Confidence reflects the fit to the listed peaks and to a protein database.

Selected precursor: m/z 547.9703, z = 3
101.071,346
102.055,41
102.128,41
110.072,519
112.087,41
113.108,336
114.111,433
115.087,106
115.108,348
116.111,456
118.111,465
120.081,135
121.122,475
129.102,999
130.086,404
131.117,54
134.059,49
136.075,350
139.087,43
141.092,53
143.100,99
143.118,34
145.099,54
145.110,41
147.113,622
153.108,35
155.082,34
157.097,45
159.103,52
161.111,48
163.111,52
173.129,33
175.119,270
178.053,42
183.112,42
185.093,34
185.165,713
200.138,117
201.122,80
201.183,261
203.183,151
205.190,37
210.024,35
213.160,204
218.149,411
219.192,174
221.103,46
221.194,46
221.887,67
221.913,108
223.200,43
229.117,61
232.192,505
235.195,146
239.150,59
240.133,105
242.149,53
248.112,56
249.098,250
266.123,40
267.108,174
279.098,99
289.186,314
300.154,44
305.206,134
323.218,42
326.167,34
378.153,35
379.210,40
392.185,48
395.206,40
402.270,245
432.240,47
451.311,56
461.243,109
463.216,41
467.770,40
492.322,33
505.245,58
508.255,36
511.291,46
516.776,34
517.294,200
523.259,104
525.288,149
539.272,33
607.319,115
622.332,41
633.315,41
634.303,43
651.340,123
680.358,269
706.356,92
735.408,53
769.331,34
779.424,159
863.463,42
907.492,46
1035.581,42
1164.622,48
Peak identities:
- 147.113: y1
- 218.149: y2
- 289.186: y3
- 145.099: y3 2+
- 402.270: y4
- 517.294: y5
- 680.358: y6
- 779.424: y7
- 907.492: y8
- 1035.581: y9
- 1164.622: y10
- 651.340: y11 2+
- 213.160: b2
- 607.319: b5
- 735.408: b6
- 863.463: b7
- 432.240: b7 2+
- 129.102: y1-H2O
- 130.086: y1-NH3
- 200.138: y2-H2O
- 201.122: y2-NH3
- 706.356: y12-H2O 2+
- 461.243: b4-NH3
- 185.165: a2
- 300.154: internal DIA
- 379.210: internal LQH
- 395.206: internal HEK
- 463.216: internal YDIA
- 523.259: internal QHEK
- 101.071: immonium Q
- 102.055: immonium E
- 110.072: immonium H
- 136.075: immonium Y
Candidate: VLQHEKQVYDIAAK, secure
Elemental formula: C74H120N20O22 | Theoretical neutral mass: 1640.8886 Da | Precursor error: +0.3 ppm | Matched intensity: 49% | Cleavages seen: 12 of 13 | Protein: Alkyldihydroxyacetonephosphate synthase, peroxisomal (AGPS, O00116) | Neutral mass: 1640.889 Da

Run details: Species of origin: Homo sapiens. The protease here was trypsin. Fragmentation was carried out by HCD.